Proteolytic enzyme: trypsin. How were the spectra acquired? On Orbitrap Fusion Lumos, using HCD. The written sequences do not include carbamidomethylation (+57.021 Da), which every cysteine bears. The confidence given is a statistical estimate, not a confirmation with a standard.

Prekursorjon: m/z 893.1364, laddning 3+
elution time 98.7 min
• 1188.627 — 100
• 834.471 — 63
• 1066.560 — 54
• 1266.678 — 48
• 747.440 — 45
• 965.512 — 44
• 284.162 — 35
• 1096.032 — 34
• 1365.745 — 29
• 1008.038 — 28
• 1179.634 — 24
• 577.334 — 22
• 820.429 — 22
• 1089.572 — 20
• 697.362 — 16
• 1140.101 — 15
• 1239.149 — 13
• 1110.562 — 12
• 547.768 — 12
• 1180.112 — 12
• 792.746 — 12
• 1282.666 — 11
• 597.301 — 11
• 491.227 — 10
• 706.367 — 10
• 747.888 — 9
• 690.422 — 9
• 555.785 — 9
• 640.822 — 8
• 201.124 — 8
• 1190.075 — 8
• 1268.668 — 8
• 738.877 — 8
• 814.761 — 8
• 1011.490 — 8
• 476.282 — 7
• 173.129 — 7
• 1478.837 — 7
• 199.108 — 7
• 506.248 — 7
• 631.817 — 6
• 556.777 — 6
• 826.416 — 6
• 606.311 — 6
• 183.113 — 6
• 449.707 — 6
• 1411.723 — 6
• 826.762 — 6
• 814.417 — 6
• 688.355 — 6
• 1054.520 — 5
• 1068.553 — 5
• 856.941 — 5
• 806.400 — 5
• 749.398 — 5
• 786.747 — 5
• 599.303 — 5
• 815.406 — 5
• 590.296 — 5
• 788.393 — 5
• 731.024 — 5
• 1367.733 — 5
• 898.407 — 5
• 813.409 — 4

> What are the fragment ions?
1188.63 (y22++), 834.47 (y8), 1066.56 (y10), 1266.68 (y12), 747.44 (y7), 965.51 (y9), 284.16 (b3-H2O), 1365.75 (y13), 1008.04 (y19++), 1179.63 (y11), 577.33 (y5), 1089.57 (y20++), 697.36 (b13-H2O++), 1140.10 (y21++), 1239.15 (y23++), 1180.11 (y22-NH3++), 792.75 (y22+++), 1282.67 (y24++), 706.37 (b13++), 690.42 (y6), 201.12 (b2), 476.28 (y4), 173.13 (a2), 1478.84 (y14), 199.11 (internal-TP), 183.11 (b2-H2O), 1411.72 (b13), 856.94 (b16++)

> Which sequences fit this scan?
* LSTPTYGDLNHLVSLTMSGITTSLR - secure, 99%